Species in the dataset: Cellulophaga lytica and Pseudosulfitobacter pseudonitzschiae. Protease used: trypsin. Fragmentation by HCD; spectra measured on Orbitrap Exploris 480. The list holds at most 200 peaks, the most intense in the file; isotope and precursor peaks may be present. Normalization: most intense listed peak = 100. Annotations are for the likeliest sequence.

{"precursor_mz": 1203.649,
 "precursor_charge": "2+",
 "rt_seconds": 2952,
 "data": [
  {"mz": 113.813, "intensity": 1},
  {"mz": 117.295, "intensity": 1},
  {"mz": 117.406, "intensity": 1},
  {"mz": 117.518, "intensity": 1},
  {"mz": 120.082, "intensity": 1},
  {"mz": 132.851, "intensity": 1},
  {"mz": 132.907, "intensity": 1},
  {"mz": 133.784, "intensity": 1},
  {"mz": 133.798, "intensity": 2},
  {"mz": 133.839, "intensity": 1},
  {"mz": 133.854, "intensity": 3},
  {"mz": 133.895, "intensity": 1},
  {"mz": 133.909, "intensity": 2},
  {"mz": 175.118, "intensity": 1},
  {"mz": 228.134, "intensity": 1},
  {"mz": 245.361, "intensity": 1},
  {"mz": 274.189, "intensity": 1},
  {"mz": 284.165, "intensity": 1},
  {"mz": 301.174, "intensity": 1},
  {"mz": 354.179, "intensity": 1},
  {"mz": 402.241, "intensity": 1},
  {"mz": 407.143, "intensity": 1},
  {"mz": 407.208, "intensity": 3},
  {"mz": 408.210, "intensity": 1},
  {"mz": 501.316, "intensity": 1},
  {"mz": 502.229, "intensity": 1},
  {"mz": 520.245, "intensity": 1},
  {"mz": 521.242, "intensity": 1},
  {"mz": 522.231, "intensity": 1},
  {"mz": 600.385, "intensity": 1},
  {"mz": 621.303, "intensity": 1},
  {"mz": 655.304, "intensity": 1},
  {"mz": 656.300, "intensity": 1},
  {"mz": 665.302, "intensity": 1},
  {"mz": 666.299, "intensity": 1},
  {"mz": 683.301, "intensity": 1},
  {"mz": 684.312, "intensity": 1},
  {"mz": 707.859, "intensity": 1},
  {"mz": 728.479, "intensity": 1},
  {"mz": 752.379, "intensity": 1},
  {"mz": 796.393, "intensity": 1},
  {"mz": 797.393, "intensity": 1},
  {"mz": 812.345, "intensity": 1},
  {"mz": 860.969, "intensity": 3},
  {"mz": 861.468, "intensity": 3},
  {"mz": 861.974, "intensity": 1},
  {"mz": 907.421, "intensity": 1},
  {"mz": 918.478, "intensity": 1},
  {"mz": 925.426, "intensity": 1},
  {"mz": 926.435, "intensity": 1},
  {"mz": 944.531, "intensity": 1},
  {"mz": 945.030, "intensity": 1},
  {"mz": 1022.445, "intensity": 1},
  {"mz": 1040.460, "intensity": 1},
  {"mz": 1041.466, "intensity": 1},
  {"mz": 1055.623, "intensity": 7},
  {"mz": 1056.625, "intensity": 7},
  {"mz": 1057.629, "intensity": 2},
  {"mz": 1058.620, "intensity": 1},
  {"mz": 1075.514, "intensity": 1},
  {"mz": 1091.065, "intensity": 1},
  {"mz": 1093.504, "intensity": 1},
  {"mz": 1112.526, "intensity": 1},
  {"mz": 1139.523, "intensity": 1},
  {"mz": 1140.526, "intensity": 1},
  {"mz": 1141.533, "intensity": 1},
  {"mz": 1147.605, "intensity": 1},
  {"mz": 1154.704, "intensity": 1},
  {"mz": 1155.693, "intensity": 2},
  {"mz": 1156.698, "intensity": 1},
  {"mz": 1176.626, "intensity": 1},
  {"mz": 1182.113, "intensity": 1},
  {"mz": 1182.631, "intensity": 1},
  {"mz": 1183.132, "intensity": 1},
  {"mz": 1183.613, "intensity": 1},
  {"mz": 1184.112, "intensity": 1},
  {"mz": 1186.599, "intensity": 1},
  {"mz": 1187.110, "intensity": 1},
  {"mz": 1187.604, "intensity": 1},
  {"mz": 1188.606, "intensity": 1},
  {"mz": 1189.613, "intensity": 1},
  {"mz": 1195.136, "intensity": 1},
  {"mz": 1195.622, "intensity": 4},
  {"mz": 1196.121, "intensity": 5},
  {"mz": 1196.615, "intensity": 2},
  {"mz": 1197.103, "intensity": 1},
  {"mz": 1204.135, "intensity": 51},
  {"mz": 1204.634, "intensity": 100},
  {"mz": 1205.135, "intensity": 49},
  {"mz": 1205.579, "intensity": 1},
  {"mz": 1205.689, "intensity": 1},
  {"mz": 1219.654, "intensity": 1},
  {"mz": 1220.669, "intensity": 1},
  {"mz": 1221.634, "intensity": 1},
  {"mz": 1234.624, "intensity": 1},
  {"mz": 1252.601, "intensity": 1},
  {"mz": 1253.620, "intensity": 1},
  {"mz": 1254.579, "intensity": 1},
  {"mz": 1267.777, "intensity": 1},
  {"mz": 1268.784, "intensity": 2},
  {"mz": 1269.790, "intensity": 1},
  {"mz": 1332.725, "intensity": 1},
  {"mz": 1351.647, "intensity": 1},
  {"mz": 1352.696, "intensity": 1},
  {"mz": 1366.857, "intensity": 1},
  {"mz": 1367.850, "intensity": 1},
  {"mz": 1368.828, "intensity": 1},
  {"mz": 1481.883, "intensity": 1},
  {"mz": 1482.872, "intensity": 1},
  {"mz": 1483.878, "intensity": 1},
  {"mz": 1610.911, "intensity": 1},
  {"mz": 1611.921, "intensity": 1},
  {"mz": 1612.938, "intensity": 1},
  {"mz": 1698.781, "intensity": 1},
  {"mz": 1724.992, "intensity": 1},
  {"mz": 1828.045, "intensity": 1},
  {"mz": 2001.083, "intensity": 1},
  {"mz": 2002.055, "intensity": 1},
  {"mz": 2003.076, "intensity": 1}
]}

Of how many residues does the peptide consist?
Length: 21 residues.

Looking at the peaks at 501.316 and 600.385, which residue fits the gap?
Observed 99.069, residue mass 99.068, matched to valine (V).

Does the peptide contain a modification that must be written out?
The answer is no.

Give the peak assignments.
120.082 F immonium, 175.118 y1, 274.189 y2, 402.241 y3, 501.316 y4, 502.229 b5-H2O, 520.245 b5, 600.385 y5, 665.302 b6-H2O, 683.301 b6, 728.479 y6, 796.393 b7, 797.393 b7 isotope, 907.421 b8-H2O, 925.426 b8, 926.435 b8 isotope, 1022.445 b9-H2O, 1040.460 b9, 1041.466 b9 isotope, 1055.623 y9, 1056.625 y9 isotope, 1057.629 y9 2nd isotope, 1139.523 b10, 1140.526 b10 isotope, 1141.533 b10 2nd isotope, 1154.704 y10, 1195.136 precursor-NH3++, 1234.624 b11-H2O, 1252.601 b11, 1267.777 y11, 1268.784 y11 isotope, 1269.790 y11 2nd isotope, 1366.857 y12, 1481.883 y13, 1610.911 y14, 2002.055 y17

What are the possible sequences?
LGFSDYLEDVLVPTEKVVQVR [99%]